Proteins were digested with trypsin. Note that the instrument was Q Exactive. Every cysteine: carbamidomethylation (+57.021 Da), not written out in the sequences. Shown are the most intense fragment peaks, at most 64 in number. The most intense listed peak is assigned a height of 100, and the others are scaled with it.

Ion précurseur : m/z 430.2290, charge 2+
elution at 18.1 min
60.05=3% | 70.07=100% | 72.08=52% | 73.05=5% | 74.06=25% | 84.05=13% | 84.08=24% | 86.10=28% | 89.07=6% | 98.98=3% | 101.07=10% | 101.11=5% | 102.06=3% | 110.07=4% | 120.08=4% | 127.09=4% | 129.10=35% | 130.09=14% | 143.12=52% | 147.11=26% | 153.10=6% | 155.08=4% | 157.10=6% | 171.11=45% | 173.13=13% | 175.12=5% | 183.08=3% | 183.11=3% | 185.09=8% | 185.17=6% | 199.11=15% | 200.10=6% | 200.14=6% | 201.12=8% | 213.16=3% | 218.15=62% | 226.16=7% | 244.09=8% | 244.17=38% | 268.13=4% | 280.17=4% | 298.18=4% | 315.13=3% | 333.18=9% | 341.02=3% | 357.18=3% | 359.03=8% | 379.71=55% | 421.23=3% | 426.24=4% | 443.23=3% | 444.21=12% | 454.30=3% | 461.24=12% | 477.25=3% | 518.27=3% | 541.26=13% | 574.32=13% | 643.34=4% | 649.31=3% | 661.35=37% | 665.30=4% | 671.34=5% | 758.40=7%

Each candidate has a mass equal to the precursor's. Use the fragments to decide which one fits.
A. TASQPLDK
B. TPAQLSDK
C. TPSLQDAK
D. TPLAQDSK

It's C: TPSLQDAK. Matched fragment ions of the b and y series: 3 for A, 5 for B, 9 for C and 5 for D.

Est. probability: 0.99
Ion assignments: 147.11 is y1; 218.15 is y2; 333.18 is y3; 461.24 is y4; 574.32 is y5; 661.35 is y6; 758.40 is y7; 379.71 is y7^2; 199.11 is b2; 129.10 is y1-H2O; 130.09 is y1-NH3; 200.14 is y2-H2O; 201.12 is y2-NH3; 443.23 is y4-H2O; 444.21 is y4-NH3; 643.34 is y6-H2O; 268.13 is b3-H2O; 74.06 is a1; 171.11 is a2; 421.23 is parent-H2O^2; 157.10 is internal-PS-CO; 185.09 is internal-PS; 244.09 is internal-QD; 280.17 is internal-PSL-H2O; 298.18 is internal-PSL; 315.13 is internal-QDA; 357.18 is internal-LQD; 541.26 is internal-PSLQD; 60.05 is imm. S; 70.07 is imm. P; 84.05 is imm. Q-NH3; 84.08 is imm. K-NH3; 86.10 is imm. L/I; 101.07 is imm. Q; 101.11 is imm. K